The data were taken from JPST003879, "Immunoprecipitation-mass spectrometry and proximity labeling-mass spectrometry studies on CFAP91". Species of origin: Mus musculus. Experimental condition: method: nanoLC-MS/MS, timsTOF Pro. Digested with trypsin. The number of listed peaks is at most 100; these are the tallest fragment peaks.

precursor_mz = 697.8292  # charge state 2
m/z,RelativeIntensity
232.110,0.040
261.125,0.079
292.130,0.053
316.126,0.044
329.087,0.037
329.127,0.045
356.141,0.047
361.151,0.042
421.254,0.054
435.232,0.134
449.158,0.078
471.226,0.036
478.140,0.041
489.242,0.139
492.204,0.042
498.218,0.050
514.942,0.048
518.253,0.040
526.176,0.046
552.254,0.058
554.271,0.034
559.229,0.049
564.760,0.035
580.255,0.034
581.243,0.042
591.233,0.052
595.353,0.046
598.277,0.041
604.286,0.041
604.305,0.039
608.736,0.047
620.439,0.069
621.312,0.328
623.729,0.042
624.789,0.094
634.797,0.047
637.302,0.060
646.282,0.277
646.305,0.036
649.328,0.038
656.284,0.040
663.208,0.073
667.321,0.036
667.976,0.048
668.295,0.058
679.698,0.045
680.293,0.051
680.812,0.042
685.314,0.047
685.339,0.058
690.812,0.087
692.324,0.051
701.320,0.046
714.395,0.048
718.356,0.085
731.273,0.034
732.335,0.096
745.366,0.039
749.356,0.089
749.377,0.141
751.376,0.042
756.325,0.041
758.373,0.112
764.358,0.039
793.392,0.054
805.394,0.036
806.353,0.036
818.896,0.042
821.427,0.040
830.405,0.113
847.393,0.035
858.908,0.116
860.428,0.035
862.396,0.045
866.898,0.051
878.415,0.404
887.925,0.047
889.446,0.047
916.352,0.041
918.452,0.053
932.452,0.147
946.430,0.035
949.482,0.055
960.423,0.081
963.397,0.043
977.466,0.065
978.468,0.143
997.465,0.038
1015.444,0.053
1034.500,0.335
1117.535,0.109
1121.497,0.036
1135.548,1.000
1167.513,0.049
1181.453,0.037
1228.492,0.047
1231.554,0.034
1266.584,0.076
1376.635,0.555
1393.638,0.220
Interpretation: (+57.02)-AMTGVEQWPYR
Chance of being right: 0.85
PTMs: carbamidomethylation on the N-terminus | Theoretical neutral mass: 1393.6449 Da | Precursor mass error: -0.7 ppm | Intensity explained: 41% | Cleavages seen: 8 of 10 | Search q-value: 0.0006 | Protein match: T-complex protein 1 subunit gamma (Cct3, P80318) | Order taken from the database: P9-R11
What each peak is: 232.110 -> a2+, 361.151 -> b3+, 435.232 -> y3+, 489.242 -> y7++, 604.286 -> y4-NH3+, 621.312 -> y4+, 624.789 -> y10-H2O++, 646.282 -> b6+, 732.335 -> y5-NH3+, 749.377 -> y5+, 756.325 -> b7-H2O+, 878.415 -> y6+, 960.423 -> b8+, 977.466 -> y7+, 1034.500 -> y8+, 1117.535 -> y9-H2O+, 1135.548 -> y9+, 1266.584 -> y10+